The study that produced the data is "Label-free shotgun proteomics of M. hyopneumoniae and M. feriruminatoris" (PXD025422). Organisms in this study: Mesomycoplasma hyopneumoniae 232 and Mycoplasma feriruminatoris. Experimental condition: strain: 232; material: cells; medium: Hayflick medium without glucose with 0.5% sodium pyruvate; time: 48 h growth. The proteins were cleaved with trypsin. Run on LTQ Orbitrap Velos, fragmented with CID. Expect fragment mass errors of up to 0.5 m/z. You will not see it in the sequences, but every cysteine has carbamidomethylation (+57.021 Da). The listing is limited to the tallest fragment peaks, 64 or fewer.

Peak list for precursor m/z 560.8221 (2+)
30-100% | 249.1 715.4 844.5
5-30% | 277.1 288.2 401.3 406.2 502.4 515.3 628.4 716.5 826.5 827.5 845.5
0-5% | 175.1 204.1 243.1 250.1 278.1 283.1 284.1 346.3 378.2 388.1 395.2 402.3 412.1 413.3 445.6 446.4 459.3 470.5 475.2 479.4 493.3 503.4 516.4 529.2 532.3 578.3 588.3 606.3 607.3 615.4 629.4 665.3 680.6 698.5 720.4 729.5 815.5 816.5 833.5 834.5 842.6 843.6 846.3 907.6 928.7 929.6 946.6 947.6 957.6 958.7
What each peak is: y1 +R 175.1 | y2 +I 288.2 | y3 +L 401.3 | y4 +N 515.3 | y5 +L 628.4 | y6 +S 715.4 | y7 +E 844.5 | y8 +L 957.6 | y8^2 479.4 | b2 +YL 277.1 | b3 +E 406.2 | b4 +S 493.3 | b5 +L 606.3 | b8 +NLI 946.6 | y7-H2O 826.5 | b5-H2O 588.3 | b7-NH3 816.5 | b8-NH3 929.6 | a2 249.1 | y3+i 402.3 | y4+i 516.4 | b5+i 607.3 | y5+i 629.4 | y6+i 716.5 | y7+i 845.5 | b8+i 947.6 | y8+i 958.7
Top hit: YLESLNLIR
How sure: 99%
Mods: none | Bonds covered: 8 of 8 | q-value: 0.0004 | Source protein: Phosphoenolpyruvate-protein phosphotransferase (ptsI, Q600I5) | Protein positions: 568-576 | Protein's organism: Mesomycoplasma hyopneumoniae